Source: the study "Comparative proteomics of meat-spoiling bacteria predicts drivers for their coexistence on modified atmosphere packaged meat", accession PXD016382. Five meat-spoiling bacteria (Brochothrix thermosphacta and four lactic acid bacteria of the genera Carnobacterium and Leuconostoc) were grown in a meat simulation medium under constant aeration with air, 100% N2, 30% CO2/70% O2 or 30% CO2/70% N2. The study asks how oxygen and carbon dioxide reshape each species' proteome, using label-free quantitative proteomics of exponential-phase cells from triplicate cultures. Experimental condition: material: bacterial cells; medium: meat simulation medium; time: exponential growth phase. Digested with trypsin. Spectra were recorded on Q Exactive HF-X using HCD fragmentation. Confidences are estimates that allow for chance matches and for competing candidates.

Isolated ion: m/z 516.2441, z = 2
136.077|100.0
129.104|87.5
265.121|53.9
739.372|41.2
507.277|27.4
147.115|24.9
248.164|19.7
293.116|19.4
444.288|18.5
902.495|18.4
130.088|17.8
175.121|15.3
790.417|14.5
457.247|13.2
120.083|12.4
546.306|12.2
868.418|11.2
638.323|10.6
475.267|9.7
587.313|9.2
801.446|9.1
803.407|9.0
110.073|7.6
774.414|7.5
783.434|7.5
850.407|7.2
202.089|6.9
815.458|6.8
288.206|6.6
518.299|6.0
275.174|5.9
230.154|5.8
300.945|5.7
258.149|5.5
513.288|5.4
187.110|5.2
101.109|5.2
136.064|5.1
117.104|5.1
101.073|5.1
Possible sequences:
1) YETYT(+27.99)AQK (probable, 85%)
Modifications: formylation on T5
Chemical formula: C46H66N10O17
Calculated mass: 1030.4607 Da
Share of listed intensity explained: 61%
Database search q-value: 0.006
Protein: Aldehyde-alcohol dehydrogenase (adhE, A0AB35G039)
Residues: 806-813
Marked peaks: y1+ = 147.12 | y2+ = 275.17 | y5+ = 638.32 | y6+ = 739.37 | y7+ = 868.42 | b2+ = 293.12 | y1-H2O+ = 129.10 | y1-NH3+ = 130.09 | y2-NH3+ = 258.15 | y4-H2O+ = 457.25 | y7-H2O+ = 850.41 | a2+ = 265.12 | imm. Q = 101.07 | imm. K = 101.11 | imm. Y = 136.08